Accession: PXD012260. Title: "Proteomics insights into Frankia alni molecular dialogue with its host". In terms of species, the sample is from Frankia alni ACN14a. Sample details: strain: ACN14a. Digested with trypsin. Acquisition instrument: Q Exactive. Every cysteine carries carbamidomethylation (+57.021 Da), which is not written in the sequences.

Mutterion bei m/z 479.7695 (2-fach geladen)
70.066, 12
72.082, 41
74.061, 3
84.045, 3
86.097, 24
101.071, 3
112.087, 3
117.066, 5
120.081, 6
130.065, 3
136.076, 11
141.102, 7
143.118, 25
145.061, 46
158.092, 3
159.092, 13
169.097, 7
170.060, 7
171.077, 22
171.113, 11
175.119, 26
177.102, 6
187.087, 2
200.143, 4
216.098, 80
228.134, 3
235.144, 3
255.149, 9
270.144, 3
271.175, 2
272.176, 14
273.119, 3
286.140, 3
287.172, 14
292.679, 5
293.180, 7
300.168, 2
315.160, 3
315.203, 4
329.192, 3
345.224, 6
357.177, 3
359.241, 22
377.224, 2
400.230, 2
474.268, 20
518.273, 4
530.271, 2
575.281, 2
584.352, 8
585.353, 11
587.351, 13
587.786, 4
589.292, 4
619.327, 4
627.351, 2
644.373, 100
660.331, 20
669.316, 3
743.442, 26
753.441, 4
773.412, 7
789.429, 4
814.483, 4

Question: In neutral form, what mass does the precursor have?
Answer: The neutral mass is 957.524 Da, from (m/z − 1.00728) × 2.

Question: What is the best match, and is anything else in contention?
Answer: SGAVGLDALR
Assignment confidence: 0.99

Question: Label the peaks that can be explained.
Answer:
72.082 Imm-V
86.097 Imm-L/I
112.087 Imm-R-NH3
117.066 a2
143.118 int(AV-CO)
145.061 b2
158.092 y1-NH3
171.113 int(AV)
175.119 y1
216.098 b3
228.134 int(GAV)
271.175 y2-NH3
286.140 int(GLD)
357.177 int(GLDA)
359.241 y3
474.268 y4
587.351 y5
627.351 y6-NH3
644.373 y6
743.442 y7
814.483 y8

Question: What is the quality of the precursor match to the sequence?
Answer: The computed m/z is 479.7694; the error is therefore +0.1 ppm.

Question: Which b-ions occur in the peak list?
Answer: b2 and b3.

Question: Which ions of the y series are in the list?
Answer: y1, y3, y4, y5, y6, y7 and y8.

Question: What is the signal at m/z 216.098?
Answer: Identity of m/z 216.098: b3 - the first 3 residues (SGA), charge 1+.